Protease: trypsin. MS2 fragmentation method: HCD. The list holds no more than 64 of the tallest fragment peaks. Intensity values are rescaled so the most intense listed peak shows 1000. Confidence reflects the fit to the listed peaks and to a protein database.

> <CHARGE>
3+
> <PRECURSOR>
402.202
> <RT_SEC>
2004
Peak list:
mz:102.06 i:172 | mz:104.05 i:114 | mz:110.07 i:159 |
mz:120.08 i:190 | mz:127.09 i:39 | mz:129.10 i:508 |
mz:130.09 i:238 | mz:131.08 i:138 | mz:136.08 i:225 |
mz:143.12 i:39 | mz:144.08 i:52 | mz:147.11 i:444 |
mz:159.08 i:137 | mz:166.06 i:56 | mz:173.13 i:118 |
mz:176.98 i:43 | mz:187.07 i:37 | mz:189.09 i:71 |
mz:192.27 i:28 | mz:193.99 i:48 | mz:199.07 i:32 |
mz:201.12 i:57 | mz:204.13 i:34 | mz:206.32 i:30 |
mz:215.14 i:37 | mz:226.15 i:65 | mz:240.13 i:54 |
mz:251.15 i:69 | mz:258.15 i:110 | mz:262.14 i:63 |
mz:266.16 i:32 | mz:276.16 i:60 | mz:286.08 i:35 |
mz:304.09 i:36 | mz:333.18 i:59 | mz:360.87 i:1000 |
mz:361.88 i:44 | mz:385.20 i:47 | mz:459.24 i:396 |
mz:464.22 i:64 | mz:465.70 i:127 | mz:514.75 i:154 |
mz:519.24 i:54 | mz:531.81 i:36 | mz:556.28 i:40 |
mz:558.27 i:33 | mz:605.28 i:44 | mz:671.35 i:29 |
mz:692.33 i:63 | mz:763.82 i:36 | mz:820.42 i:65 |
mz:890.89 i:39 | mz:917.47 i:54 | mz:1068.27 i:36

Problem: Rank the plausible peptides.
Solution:
1. ASEPKEVMGEK, probability 99%

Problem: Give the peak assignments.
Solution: 102.06 [imm(E)], 104.05 [imm(M)], 129.10 [y1-18], 130.09 [y1-17], 131.08 [a2], 147.11 [y1], 159.08 [b2], 258.15 [y2-18], 276.16 [y2], 333.18 [y3], 459.24 [y8(2+)], 464.22 [y4], 514.75 [y9-18(2+)], 692.33 [y6], 820.42 [y7], 917.47 [y8]